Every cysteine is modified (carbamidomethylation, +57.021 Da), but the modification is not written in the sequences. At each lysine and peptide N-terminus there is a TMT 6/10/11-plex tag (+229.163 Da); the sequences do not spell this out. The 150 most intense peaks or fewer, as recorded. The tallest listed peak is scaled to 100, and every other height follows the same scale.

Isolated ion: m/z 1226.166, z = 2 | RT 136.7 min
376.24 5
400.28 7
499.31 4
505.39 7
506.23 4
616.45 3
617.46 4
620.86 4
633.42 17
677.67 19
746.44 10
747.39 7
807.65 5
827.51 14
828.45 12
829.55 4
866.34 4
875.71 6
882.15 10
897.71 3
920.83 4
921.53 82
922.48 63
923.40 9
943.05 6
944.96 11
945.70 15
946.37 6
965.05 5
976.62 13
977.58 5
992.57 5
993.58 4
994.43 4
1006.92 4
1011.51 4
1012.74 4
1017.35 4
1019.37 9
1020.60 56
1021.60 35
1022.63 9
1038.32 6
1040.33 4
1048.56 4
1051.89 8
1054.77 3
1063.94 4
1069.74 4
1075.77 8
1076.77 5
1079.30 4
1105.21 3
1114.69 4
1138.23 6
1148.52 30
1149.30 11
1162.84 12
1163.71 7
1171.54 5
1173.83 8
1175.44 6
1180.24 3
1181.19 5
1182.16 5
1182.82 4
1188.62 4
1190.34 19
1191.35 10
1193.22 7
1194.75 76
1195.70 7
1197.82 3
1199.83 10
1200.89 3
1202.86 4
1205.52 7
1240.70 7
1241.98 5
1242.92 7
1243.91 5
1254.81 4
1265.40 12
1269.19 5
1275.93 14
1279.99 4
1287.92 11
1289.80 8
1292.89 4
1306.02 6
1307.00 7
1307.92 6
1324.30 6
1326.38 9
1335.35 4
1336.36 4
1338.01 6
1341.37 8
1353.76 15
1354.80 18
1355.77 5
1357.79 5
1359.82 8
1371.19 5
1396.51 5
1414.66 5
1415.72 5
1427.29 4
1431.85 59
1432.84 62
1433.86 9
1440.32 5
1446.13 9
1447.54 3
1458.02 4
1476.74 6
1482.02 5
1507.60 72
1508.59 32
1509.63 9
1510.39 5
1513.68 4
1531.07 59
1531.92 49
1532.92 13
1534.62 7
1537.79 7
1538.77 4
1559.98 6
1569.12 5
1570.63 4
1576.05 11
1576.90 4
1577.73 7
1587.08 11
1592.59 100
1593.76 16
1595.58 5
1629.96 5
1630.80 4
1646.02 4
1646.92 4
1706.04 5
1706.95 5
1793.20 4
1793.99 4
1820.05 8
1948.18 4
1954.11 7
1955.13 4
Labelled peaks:
y1 +K 376.24
y2 +E 505.39
y3 +Q 633.42
y4 +I 746.44
y6 +TE 976.62
y7 +V 1075.77
y8 +S 1162.84
y11 +PTA 1431.85
y12 +V 1531.07
y13 +D 1646.02
b2 +LG 400.28
b3 +V 499.31
b6 +CFD 921.53
b7 +V 1020.60
b10 +PTA 1289.80
b13 +SVT 1576.90
b14 +E 1706.04
y3-NH3 616.45
a7 992.57
y6 13C 977.58
b7 13C 1021.60
y7 13C 1076.77
y8 13C 1163.71
y11 13C 1432.84
y12 13C 1531.92
y13 13C 1646.92
b14 13C 1706.95
Sequences that fit:
  LGVCFDVPTASVTEIQEK	99%
Modifications: only the fixed ones
Chemical formula: C103[13C]8H181N23[15N]2O34S
Calculated monoisotopic mass: 2450.3133 Da
Matched intensity: 32%
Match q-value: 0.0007
Taxon: Homo sapiens
Neutral mass: 2450.317 Da
Order not fixed by the main ion series: L1-G2, C4-F5, P8-A10

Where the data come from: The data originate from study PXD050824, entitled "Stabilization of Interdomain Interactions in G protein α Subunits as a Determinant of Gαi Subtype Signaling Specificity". The biological source of the sample is Homo sapiens. The enzyme used for digestion was trypsin. The mass spectrometer used was Orbitrap Fusion, with CID as the fragmentation method. Fragments were measured at unit resolution, so match them within 0.5 m/z.